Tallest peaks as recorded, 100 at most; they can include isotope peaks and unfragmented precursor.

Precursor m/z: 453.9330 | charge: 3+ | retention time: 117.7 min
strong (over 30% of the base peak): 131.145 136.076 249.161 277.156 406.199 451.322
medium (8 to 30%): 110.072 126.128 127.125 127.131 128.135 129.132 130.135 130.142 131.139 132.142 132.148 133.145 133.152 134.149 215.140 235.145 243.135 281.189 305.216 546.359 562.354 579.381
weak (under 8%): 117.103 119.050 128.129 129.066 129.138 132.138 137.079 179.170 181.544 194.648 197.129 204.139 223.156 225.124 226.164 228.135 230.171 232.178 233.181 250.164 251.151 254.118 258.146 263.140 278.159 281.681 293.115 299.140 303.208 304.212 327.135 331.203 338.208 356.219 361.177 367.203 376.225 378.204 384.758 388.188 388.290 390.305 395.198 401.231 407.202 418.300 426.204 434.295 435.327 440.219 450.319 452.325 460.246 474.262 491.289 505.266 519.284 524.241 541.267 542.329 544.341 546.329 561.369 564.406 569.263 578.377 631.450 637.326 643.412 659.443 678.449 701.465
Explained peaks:
126.128 → tag reporter
127.125 → tag reporter
127.131 → tag reporter
128.129 → tag reporter
128.135 → tag reporter
129.132 → tag reporter
129.138 → tag reporter
130.135 → tag reporter
130.142 → tag reporter
131.139 → tag reporter
131.145 → tag reporter
132.138 → tag reporter
132.142 → tag reporter
132.148 → tag reporter
133.145 → tag reporter
133.152 → tag reporter
134.149 → tag reporter
136.076 → immonium Y
137.079 → immonium Y isotope
215.140 → int(IE-CO)
225.124 → int(IE-H2O)
226.164 → y(1) 2+
228.135 → int(VQ)
235.145 → int(YV-CO)
243.135 → int(IE)
249.161 → a(2)
250.164 → a(2) isotope
263.140 → int(YV)
277.156 → b(2)
278.159 → b(2) isotope
281.681 → y(2)-NH3 2+
305.216 → tag ion
338.208 → int(IEI-H2O)
356.219 → int(IEI)
376.225 → int(IYV)
378.204 → a(3)
388.188 → b(3)-H2O
406.199 → b(3)
407.202 → b(3) isotope
434.295 → y(1)-NH3
451.322 → y(1)
452.325 → y(1) isotope
491.289 → a(4)
505.266 → int(EIYV)
519.284 → b(4)
542.329 → y(6) 2+
561.369 → y(2)-H2O
562.354 → y(2)-NH3
579.381 → y(2)
678.449 → y(3)
Ranked matches:
#1 YIEIYVQK[+304.2071]: confident, 99%
Elemental formula: C59[13C]7H103N11[15N]2O17
Calculated monoisotopic mass: 1358.7770 Da
Intensity explained: 81%
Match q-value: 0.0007

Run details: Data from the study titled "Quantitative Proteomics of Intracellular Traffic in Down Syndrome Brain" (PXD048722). The sample originates from Mus musculus. The study asks whether chronic fluoxetine treatment in young adulthood changes the synaptic proteome of the cerebral cortex in the Ts65Dn Down syndrome mouse model compared with euploid littermates. Male trisomic and euploid mice received fluoxetine or water from 28 to 88 days of age (4 per group), and synaptic fractions were compared by multiplexed quantitative proteomics. Experimental condition: strain: Ts65Dn x B6C3F1 offspring; material: cerebral cortex synaptic fraction; extract: Triton-insoluble synaptic fraction. Digest: trypsin. The measurements were made on Orbitrap Fusion.